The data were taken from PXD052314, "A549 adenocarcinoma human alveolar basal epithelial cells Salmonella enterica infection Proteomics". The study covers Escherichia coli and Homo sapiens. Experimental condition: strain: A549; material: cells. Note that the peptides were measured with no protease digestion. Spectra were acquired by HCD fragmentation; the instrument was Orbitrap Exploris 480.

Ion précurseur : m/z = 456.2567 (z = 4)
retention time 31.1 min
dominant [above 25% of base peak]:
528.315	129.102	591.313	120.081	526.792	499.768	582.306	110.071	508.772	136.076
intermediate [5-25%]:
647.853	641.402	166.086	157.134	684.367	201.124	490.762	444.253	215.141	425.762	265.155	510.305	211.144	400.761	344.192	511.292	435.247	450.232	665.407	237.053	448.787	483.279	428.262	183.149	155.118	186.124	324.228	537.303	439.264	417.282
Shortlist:
1. KQSLAIESDGKKGSKVF [99%]
PTMs: none; Formula: C80H136N22O26; Error: -1.1 ppm; Explained intensity: 53%; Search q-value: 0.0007; Measured neutral mass: 1820.998 Da; Residues the ladder does not order: K1-S3, L4-A5, G10-K12, G13-K15
Annotated peaks:
ion	m/z
b2-H2O^2+	120.081
y1	166.086
int GK	186.124
int SL	201.124
y2	265.155
b3	344.192
y8^2+	425.762
b4-H2O	439.264
y9^2+	483.279
b5-H2O	510.305
b5-NH3	511.292
y10^2+	526.792
b5	528.315
y5	537.303
y11-H2O^2+	582.306
y11^2+	591.313
b6	641.402
y12^2+	647.853